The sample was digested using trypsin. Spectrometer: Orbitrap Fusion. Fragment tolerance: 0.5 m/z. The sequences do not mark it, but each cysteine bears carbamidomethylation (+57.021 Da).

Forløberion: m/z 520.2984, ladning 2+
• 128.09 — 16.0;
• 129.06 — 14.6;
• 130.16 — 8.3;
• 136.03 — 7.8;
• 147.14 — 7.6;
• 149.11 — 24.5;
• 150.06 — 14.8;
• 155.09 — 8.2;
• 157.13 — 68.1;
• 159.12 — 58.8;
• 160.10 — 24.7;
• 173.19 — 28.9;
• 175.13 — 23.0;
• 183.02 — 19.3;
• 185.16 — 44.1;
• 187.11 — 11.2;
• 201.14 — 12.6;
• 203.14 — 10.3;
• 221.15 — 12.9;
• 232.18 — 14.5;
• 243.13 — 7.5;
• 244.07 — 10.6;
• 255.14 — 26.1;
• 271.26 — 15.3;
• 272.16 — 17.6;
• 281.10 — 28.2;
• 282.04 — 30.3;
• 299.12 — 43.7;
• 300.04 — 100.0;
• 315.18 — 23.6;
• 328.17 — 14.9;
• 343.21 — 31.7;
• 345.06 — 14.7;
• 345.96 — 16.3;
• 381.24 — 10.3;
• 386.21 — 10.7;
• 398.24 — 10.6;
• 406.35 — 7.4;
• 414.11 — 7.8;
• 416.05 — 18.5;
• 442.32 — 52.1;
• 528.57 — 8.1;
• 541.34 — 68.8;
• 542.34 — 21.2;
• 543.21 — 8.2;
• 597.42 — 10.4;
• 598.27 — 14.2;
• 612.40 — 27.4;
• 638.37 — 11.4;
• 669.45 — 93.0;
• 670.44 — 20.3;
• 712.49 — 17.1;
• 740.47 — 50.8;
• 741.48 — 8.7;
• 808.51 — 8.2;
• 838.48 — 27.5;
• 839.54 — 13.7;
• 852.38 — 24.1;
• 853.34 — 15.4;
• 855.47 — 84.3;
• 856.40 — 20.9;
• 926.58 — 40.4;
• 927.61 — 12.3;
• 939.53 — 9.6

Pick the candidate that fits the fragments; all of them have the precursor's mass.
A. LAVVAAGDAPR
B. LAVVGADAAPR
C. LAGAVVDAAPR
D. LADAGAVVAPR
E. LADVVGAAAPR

D (LADAGAVVAPR). How many b and y ions does each candidate match? 6 for A, 7 for B, 7 for C, 14 for D and 12 for E.

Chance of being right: 99%
Fragment matches: 157.13: a2 or y1-H2O, 175.13: y1, 185.16: b2, 255.14: y2-NH3, 271.26: y5++, 272.16: y2 or a3, 300.04: b3, 343.21: y3, 442.32: y4, 541.34: y5, 542.34: y5 isotope, 598.27: b7, 612.40: y6, 669.45: y7, 670.44: y7 isotope, 740.47: y8, 741.48: y8 isotope, 838.48: y9-NH3, 839.54: y9-NH3 isotope, 855.47: y9, 856.40: y9 isotope, 926.58: y10, 927.61: y10 isotope